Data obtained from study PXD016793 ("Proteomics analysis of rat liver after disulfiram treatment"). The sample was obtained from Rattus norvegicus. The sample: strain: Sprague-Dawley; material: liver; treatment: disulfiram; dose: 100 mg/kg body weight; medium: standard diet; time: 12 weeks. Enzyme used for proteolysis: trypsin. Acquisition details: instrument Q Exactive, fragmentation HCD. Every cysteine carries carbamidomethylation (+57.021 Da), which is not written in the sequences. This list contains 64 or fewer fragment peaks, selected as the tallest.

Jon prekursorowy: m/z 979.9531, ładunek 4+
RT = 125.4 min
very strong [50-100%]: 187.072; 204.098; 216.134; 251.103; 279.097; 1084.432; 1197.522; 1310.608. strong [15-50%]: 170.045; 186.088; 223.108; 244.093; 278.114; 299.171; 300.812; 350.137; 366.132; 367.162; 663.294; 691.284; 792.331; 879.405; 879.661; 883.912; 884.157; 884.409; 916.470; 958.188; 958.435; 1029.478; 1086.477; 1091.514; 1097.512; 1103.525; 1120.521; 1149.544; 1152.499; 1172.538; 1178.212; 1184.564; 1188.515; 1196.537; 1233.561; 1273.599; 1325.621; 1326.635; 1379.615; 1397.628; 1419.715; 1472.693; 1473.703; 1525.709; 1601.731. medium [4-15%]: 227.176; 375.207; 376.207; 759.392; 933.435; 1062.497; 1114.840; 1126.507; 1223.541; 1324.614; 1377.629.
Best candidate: DYFGAHTYELLSKPGEFIHTNWTGHGGSVSSSSYNA, probability 90%
PTMs: none | Precursor mass error: +1.7 ppm | Intensity explained: 53% | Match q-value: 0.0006 | Taxon: Rattus norvegicus | Neutral mass: 3915.783 Da | Order not fixed by the main ion series: D1-Y2, F3-H6, Y8-E9, P14-H19, T20-G24, H25-V29, N35-A36
Matched peaks: y2-H2O+ 186.088; y2-NH3+ 187.072; y2+ 204.098; int. SK 216.134; int. LL 227.176; a2+ 251.103; int. YN 278.114; b2+ 279.097; y3-NH3+ 350.137; y3+ 367.162; b6+ 691.284; b7+ 792.331; b9+ 1084.432; b19++ 1103.525; y12+ 1152.499; y23++ 1196.537; b10+ 1197.522; b11+ 1310.608; b12-H2O+ 1379.615; b12+ 1397.628; y28-H2O++ 1472.693; b13+ 1525.709; b29++ 1601.731